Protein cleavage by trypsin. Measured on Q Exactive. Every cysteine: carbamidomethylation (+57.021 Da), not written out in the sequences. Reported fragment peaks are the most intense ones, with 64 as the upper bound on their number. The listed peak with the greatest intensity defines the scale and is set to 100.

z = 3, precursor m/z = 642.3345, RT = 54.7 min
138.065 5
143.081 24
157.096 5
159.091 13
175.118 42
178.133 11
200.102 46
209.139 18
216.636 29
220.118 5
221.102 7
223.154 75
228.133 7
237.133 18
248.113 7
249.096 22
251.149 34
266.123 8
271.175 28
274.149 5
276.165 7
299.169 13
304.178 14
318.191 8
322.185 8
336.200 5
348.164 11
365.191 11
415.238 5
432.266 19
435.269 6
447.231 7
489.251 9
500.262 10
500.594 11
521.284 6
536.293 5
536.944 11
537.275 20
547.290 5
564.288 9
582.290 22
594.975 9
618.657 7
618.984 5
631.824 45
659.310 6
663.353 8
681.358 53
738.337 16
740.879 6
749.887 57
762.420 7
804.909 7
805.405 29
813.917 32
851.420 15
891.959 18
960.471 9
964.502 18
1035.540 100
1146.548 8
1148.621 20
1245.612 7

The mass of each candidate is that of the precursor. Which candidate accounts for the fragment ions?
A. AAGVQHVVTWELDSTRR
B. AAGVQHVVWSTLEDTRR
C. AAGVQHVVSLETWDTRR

AAGVQHVVWSTLEDTRR, listed as B. Number of matched b and y ions: 15 for A, 19 for B and 17 for C.

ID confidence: 99%
Ions assigned: b2 = 143.08 | GV internal = 157.10 | imm(W) = 159.09 | y1 = 175.12 | b3 = 200.10 | HV-CO internal = 209.14 | y3++ = 216.64 | VQ internal = 228.13 | HV internal = 237.13 | QH internal = 266.12 | a4 = 271.18 | y4++ = 274.15 | b4 = 299.17 | HVV internal = 336.20 | VQH internal = 365.19 | y3-NH3 = 415.24 | y3 = 432.27 | y8++ = 489.25 | a6 = 536.29 | y4 = 547.29 | b6 = 564.29 | y9++ = 582.29 | y15+++ = 594.98 | y16+++ = 618.66 | y10++ = 631.82 | y5-NH3 = 659.31 | b7 = 663.35 | y11++ = 681.36 | y12-H2O++ = 740.88 | y12++ = 749.89 | b8 = 762.42 | y13-H2O++ = 804.91 | y13-NH3++ = 805.41 | y13++ = 813.92 | y15++ = 891.96 | y8-NH3 = 960.47 | b10 = 1035.54 | y9-NH3 = 1146.55 | y10-NH3 = 1245.61